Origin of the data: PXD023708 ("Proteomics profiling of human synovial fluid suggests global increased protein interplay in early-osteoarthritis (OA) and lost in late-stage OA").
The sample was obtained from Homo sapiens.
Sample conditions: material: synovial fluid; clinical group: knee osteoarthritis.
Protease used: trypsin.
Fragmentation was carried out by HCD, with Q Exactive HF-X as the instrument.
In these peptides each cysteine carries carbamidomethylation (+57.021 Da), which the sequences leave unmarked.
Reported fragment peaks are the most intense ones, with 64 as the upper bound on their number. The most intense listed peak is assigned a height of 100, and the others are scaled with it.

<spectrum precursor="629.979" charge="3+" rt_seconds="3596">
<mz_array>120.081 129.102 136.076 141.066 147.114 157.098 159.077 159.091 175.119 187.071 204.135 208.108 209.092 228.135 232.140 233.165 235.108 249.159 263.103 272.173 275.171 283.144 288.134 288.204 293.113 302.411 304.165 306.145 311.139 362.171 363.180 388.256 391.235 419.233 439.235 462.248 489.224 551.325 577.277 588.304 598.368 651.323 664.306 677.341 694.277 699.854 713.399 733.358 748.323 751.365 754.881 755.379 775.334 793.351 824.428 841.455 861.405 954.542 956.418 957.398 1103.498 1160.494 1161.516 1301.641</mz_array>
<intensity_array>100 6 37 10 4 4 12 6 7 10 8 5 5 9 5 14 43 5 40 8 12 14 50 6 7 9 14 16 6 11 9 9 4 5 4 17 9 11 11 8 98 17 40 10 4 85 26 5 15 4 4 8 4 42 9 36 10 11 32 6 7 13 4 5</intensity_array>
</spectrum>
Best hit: DFVQPPTK[Glutaryl]ICVGCPR
ID confidence: 0.65
Runners-up: another sequence or form (confidence 0.35)
Fragment matches: 175.119 is y1, 272.173 is y2, 489.224 is y4, 748.323 is y6, 861.405 is y7, 1301.641 is y10, 651.323 is y10^2+, 699.854 is y11^2+, 263.103 is b2, 362.171 is b3, 754.881 is y12-H2O^2+, 235.108 is a2, 120.081 is imm(F), 755.379 is y12-H2O^2+ 13C